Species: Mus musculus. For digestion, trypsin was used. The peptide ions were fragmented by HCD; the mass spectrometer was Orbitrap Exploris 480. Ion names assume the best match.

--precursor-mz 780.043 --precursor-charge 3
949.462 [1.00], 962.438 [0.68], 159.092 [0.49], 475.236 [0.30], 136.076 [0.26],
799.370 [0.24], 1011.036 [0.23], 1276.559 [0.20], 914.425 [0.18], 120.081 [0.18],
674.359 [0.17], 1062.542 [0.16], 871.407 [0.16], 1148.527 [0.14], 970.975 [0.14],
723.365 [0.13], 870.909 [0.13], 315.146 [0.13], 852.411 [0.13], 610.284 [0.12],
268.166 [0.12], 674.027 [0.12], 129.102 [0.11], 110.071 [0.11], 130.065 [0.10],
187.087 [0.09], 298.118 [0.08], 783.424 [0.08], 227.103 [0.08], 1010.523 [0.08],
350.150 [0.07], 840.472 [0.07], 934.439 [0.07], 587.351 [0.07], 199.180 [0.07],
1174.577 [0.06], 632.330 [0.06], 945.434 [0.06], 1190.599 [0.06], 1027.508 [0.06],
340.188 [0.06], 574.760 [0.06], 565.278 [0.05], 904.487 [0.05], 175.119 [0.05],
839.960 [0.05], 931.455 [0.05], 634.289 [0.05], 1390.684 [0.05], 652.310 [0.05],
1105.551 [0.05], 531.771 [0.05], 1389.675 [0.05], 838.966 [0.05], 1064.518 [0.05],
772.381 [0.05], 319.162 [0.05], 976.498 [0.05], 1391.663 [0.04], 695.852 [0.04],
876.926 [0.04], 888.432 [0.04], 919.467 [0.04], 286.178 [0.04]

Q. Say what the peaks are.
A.
y3 +GDK: 319.162
y5 +YQ: 610.284
y6 +I: 723.365
y7 +E: 852.411
y8 +P: 949.462
y8^2+: 475.236
y9 +L: 1062.542
y9^2+: 531.771
y10 +Q: 1190.599
b5: 565.278
b6 +S: 652.310
b7 +F: 799.370
b8 +Y: 962.438
b9 +W: 1148.527
b9^2+: 574.760
b10 +Q: 1276.559
b11 +L: 1389.675
y1-18: 129.102
y8-18: 931.455
b6-18: 634.289
a8: 934.439
int. PE: 227.103
int. WQ: 315.146
int. LPE: 340.188
int. YW: 350.150
immonium H: 110.071
immonium F: 120.081
immonium Y: 136.076
immonium W: 159.092
b11 iso1: 1390.684

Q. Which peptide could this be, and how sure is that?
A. HLGQESFYWQLPEIYQGDK
Probability correct: 99%

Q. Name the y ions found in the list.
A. y3, y5, y6, y7, y8, y9 and y10.

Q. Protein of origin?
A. Basement membrane-specific heparan sulfate proteoglycan core protein (Hspg2, Q05793), residues 1389 to 1407.